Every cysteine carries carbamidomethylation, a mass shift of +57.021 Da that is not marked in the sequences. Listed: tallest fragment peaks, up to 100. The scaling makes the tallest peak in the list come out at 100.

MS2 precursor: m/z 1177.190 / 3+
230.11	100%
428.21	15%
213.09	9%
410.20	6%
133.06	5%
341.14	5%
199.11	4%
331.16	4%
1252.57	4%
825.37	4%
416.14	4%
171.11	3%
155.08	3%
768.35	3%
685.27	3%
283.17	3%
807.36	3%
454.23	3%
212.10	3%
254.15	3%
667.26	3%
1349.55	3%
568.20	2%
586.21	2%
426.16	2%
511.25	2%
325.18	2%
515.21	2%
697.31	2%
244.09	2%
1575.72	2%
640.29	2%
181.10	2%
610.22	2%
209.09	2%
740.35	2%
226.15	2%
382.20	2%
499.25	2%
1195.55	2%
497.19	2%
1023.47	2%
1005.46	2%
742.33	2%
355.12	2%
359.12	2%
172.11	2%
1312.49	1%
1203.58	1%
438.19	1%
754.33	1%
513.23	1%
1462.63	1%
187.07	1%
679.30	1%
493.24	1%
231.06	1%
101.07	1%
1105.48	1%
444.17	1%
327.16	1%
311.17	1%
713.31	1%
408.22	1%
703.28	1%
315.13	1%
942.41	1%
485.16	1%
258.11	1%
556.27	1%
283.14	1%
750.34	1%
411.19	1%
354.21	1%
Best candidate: DDQGSTVGN(+0.98)GDQHPLGLDEDLLGPGVAEGEGAPTPN (80%); DDQGSTVGNGDQ(+0.98)HPLGLDEDLLGPGVAEGEGAPTPN (10%)
Organism: Homo sapiens
Measured neutral mass: 3528.548 Da
Fragment matches (best match): 101.07: Q immonium, 133.06: y1, 155.08: int. GP, 171.11: int. LG, 181.10: int. PT-H2O, 187.07: int. EG, 199.11: int. PT, 212.10: y2-H2O, 213.09: y2-NH3, 230.11: y2, 231.06: b2, 244.09: int. DQ, 254.15: int. PGV, 258.11: int. AEG, 311.17: int. GPGV, 315.13: int. GEGA, 325.18: int. LGPG, 327.16: int. GAPT, 331.16: y3, 359.12: b3, 410.20: y4-H2O, 411.19: y4-NH3, 416.14: b4, 428.21: y4, 454.23: int. PGVAE, 485.16: b5-H2O, 499.25: y5, 511.25: int. PGVAEG, 556.27: y6, 586.21: b6-H2O, 685.27: b7-H2O, 703.28: b7, 742.33: y8, 942.41: y10, 1023.47: y11-H2O, 1195.55: y13, 1252.57: y14, 1312.49: b13

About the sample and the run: The analysed material came from Homo sapiens. The study maps site-specific nuclear protein phosphorylation in resting T lymphocytes and in T lymphocytes stimulated with IL-2 for five minutes. SILAC labelling mixes both states in every run, and phosphopeptides were enriched with TiO2. The experiment was done in three biological replicates, each fractionated into several runs. The sample: material: T lymphocyte nuclei; silac mix: resting vs IL-2 stimulated 5 min. Method used for fragmentation: HCD.